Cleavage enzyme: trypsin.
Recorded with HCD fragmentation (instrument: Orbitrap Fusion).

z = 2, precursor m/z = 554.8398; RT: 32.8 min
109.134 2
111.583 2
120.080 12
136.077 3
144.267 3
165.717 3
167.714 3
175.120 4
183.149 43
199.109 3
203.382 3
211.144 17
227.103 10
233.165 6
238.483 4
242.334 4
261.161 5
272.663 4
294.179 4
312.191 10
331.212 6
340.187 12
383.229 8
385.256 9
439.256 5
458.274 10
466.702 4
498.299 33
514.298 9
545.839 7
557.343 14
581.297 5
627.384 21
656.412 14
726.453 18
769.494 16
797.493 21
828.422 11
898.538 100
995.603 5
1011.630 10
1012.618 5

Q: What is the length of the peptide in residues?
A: Residues: 10.

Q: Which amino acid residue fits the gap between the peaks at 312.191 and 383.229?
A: The gap amounts to 71.038; the matching residue is alanine (A) at residue mass 71.037.

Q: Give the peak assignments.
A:
175.12,y1 +R
385.26,y3 +IP
514.30,y4 +E
627.38,y5 +I
726.45,y6 +V
797.49,y7 +A
898.54,y8 +T
1011.63,y9 +I
211.14,b2 +PI
312.19,b3 +T
383.23,b4 +A
294.18,b3-H2O
183.15,a2
545.84,p-H2O++
340.19,internal EIP

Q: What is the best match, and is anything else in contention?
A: PITAVIEIPR
Estimated confidence: 0.99
Next best: -